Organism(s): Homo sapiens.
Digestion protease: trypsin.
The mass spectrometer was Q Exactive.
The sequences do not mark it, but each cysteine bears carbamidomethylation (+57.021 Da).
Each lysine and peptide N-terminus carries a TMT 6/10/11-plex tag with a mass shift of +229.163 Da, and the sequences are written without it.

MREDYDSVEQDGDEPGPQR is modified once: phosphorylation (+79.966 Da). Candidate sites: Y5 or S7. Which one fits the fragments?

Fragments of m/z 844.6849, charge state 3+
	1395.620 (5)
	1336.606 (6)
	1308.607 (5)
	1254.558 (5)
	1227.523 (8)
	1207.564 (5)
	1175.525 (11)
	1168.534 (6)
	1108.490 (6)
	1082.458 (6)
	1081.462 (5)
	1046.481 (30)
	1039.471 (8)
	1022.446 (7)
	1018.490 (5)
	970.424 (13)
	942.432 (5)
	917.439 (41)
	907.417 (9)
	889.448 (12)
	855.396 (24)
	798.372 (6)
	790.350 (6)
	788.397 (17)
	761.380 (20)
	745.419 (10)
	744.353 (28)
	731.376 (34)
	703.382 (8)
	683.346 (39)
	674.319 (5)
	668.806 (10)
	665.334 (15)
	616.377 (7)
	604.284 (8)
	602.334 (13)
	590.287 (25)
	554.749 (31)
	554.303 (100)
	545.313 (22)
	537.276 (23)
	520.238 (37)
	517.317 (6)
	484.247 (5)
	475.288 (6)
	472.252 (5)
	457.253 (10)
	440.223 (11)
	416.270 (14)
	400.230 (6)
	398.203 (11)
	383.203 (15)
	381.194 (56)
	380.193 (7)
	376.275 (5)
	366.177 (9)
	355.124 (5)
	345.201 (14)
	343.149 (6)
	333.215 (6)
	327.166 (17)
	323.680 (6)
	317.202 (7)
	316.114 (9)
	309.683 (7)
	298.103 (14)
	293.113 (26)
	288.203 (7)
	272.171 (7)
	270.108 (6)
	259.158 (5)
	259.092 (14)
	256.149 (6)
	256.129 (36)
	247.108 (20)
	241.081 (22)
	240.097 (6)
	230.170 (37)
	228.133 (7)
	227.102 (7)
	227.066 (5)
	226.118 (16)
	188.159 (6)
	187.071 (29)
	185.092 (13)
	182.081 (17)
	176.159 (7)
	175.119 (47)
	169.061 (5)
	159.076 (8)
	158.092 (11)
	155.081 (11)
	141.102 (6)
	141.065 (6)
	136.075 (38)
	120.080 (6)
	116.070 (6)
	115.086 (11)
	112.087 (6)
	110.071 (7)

The fragment evidence, b6(2+) at 520.238 and b6 at 1039.471, agrees with S7 but not with Y5. Position of the modification: S7. Written out: MREDYDS(ph)VEQDGDEPGPQR.

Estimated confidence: high, 90%
Fragment assignments: 112.087 [imm(R-NH3)], 136.075 [imm(Y)], 155.081 [int. PG], 158.092 [y1-NH3], 175.119 [y1], 226.118 [int. PQ], 227.102 [int. EP], 230.170 [whole tag], 259.158 [b2(2+)], 323.680 [b3(2+)], 333.215 [a1], 380.193 [int. PGPQ], 381.194 [b4(2+)], 383.203 [y3-NH3], 400.230 [y3], 440.223 [y4-NH3], 457.253 [y4], 520.238 [b6(2+)], 537.276 [y5-NH3], 554.303 [y5], 554.749 [b7-H3PO4(2+)], 604.284 [b8-H3PO4(2+)], 665.334 [y6-H2O], 668.806 [b9-H3PO4(2+)], 683.346 [y6], 744.353 [b4-NH3], 761.380 [b4], 790.350 [b11-H3PO4(2+)], 798.372 [y7], 855.396 [y8], 907.417 [b5-NH3], 970.424 [y9], 1022.446 [b6-NH3], 1039.471 [b6], 1081.462 [y10-NH3], 1082.458 [y10-NH3 iso1], 1108.490 [b7-H3PO4], 1207.564 [b8-H3PO4], 1227.523 [y11], 1336.606 [b9-H3PO4], 1395.620 [y13-H3PO4]